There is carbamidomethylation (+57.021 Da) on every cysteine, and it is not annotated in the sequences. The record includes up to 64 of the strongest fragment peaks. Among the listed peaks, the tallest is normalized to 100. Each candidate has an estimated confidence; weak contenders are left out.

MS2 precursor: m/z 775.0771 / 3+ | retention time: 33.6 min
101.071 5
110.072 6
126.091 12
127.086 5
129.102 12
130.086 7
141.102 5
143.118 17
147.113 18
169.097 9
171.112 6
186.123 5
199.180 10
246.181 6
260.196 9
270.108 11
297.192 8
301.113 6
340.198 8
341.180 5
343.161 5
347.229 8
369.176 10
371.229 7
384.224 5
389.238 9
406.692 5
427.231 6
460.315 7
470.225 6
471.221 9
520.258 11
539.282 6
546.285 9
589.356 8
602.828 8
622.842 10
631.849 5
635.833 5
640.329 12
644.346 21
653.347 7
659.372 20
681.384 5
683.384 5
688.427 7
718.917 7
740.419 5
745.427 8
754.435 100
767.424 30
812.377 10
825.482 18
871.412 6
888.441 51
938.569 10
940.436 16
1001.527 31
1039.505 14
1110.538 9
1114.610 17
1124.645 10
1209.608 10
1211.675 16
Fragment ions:
m/z 147.113: y1
m/z 260.196: y2
m/z 389.238: y3
m/z 659.372: y6
m/z 888.441: y8
m/z 1001.527: y9
m/z 1114.610: y10
m/z 171.112: b2
m/z 539.282: b6
m/z 640.329: b7
m/z 1110.538: b11
m/z 1209.608: b12
m/z 129.102: y1-H2O
m/z 130.086: y1-NH3
m/z 371.229: y3-H2O
m/z 871.412: y8-NH3
m/z 143.118: a2
m/z 270.108: internal-PGD
m/z 301.113: internal-GDQ
m/z 343.161: internal-K(ac)GD
m/z 369.176: internal-PGDV
m/z 470.225: internal-PGDVT
m/z 471.221: internal-K(ac)GDQ
m/z 101.071: immonium Q
m/z 126.091: immonium K(ac)-NH3
Best match: GLPGDVTK(ac)GDQVLINDGNVELK (0.99)
PTMs: acetylation on K8; Precursor mass error: +1.2 ppm; Matched intensity: 41%; Bond coverage: 11 of 21; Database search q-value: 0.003; Protein match: Pyruvate kinase (pyk2, Q9L299); Location: 110-131; Protein's organism: Streptomyces coelicolor; Order not fixed by the main ion series: G1-L2, P3-V6, K8-Q11, N15-D16, G17-V19

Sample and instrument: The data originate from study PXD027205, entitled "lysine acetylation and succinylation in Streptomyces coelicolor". Organism(s): Streptomyces coelicolor. Experimental condition: strain: M145; material: mycelium cells; medium: TSB with 50 mM glucose; time: log phase, 2 days. Proteins were cut into peptides with trypsin. Instrument: Q Exactive HF-X, HCD.